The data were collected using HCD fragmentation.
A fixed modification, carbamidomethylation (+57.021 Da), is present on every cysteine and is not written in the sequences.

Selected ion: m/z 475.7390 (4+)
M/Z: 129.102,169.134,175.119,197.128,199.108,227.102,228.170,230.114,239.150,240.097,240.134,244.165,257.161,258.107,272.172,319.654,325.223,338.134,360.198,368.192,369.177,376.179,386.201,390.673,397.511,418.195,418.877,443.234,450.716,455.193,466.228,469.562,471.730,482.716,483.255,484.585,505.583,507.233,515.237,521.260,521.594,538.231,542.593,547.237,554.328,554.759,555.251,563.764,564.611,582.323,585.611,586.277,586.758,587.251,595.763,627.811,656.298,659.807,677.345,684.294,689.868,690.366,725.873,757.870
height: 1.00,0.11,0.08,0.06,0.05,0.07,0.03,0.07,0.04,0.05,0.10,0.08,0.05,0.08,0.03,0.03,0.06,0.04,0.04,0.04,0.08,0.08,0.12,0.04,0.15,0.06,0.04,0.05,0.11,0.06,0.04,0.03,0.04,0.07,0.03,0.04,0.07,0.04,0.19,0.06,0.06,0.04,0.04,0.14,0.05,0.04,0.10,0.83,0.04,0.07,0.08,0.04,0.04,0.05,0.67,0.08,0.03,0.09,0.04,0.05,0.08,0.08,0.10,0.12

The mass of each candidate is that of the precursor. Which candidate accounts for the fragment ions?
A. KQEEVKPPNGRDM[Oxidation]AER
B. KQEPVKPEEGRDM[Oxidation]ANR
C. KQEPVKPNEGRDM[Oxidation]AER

B: KQEPVKPEEGRDM[Oxidation]ANR. Matching the b and y ions to the spectrum gives 8 for A, 15 for B and 12 for C.

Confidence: confident
Annotation: 175.119 is y1+; 239.150 is b2-H2O+; 240.134 is b2-NH3+; 257.161 is b2+; 325.223 is int(PVK); 360.198 is y3+; 368.192 is b3-H2O+; 369.177 is b3-NH3+; 386.201 is b3+; 397.511 is y10+++; 418.195 is y7++; 443.234 is y4-CH4SO+; 450.716 is y8-CH4SO++; 466.228 is b4-NH3+; 482.716 is y8++; 483.255 is b4+; 505.583 is y13+++; 507.233 is y4+; 515.237 is y9-CH4SO++; 538.231 is y9-H2O++; 547.237 is y9++; 554.328 is a5+; 563.764 is y10-CH4SO++; 582.323 is b5+; 586.758 is y10-H2O++; 587.251 is y10-NH3++; 595.763 is y10++; 627.811 is y11-CH4SO++; 659.807 is y11++; 684.294 is int(PEEGRD); 725.873 is y13-CH4SO++; 757.870 is y13++